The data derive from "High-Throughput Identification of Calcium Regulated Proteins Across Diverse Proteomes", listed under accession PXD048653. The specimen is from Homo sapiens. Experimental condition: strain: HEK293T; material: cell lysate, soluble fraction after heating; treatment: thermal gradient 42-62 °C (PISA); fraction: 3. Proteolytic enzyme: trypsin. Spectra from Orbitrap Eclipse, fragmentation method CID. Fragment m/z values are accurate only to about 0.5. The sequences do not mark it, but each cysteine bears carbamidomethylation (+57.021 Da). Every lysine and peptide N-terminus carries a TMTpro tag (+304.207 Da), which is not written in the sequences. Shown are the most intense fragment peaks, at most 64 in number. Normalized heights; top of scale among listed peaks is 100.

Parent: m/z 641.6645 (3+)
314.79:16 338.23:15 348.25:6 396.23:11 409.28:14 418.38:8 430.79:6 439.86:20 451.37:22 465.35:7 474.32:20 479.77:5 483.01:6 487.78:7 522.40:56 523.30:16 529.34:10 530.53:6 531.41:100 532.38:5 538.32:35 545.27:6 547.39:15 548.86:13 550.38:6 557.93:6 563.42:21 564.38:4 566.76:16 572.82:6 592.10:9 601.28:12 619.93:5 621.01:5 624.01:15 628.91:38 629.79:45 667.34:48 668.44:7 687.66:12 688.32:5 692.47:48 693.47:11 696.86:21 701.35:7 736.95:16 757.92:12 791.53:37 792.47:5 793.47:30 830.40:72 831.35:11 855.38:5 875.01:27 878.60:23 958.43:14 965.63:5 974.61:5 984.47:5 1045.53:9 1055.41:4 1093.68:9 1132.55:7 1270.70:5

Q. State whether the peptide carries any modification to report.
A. No modification to report.

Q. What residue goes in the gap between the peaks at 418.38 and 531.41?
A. Observed 113.03, residue mass 113.08, matched to leucine or isoleucine (L/I).

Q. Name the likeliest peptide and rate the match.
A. IIPYSSQYEEAYR, secure, 99%

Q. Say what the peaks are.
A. 314.79 (b3^2), 338.23 (y2), 409.28 (y3), 418.38 (b1), 439.86 (b5^2), 474.32 (b6-H2O^2), 479.77 (y7^2), 531.41 (b2), 532.38 (b2 M+1), 538.32 (y4), 547.39 (b7^2), 557.93 (y9-H2O^2), 566.76 (y9^2), 619.93 (b8-H2O^2), 628.91 (b8^2), 667.34 (y5), 668.44 (y5 M+1), 696.86 (y11^2), 757.92 (b10^2), 791.53 (b4), 792.47 (b4 M+1), 793.47 (b11^2), 830.40 (y6), 831.35 (y6 M+1), 875.01 (b12^2), 878.60 (b5), 958.43 (y7), 965.63 (b6), 1045.53 (y8), 1093.68 (b7), 1132.55 (y9)

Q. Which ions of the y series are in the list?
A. y2, y3, y4, y5, y6, y7, y8, y9 and y11.

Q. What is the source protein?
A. Folliculin (FLCN, Q8NFG4), residues 402 to 414.

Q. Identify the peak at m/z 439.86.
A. That peak, m/z 439.86, is b5^2: the first 5 residues (IIPYS), charge 2+.

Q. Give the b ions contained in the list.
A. b1, b2, b3, b4, b5, b6, b7, b8, b10, b11 and b12.